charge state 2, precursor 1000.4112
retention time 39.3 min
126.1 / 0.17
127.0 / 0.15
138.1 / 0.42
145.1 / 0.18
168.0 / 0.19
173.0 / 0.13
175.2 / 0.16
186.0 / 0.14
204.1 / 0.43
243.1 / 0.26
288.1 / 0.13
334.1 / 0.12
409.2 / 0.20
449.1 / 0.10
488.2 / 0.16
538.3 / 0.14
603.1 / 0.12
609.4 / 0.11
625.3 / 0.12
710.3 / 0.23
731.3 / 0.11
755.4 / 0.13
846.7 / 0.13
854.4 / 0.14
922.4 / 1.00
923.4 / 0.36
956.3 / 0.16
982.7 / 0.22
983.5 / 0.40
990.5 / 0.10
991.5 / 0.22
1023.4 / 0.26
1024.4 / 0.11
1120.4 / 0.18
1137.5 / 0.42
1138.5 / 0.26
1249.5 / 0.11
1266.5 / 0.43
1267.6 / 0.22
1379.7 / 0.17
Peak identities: [(175.2, "y(1)"), (409.2, "y(3)"), (538.3, "y(4)"), (609.4, "y(5)"), (710.3, "y(6)"), (922.4, "y(8)"), (1023.4, "y(9)"), (1138.5, "y(10)"), (173.0, "b(2)"), (288.1, "b(3)"), (1120.4, "y(10)-H2O"), (1249.5, "y(11)-H2O"), (625.3, "y(11)-H2O++"), (603.1, "b(6)-NH3"), (145.1, "a(2)"), (991.5, "precursor-H2O++"), (923.4, "y(8) isotope"), (1024.4, "y(9) isotope")]
Interpretation: TADDGC(cam)LEN(deam)TPDTAEFSR (20%); else TADDGC(cam)LENTPDTAEFSR isolated at M+1 (20%); else something else (60%)
A deamidated peptide is hard to tell from a heavier isotope of the unmodified one.
Measured neutral mass: 1998.808 Da

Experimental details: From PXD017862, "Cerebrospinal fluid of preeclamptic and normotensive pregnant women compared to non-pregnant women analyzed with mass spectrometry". The sample comes from Homo sapiens. Experimental condition: material: cerebrospinal fluid. Digestion protease: trypsin. Fragment spectra were generated by HCD and measured on Orbitrap Fusion Lumos. Expect fragment mass errors of up to 0.5 m/z.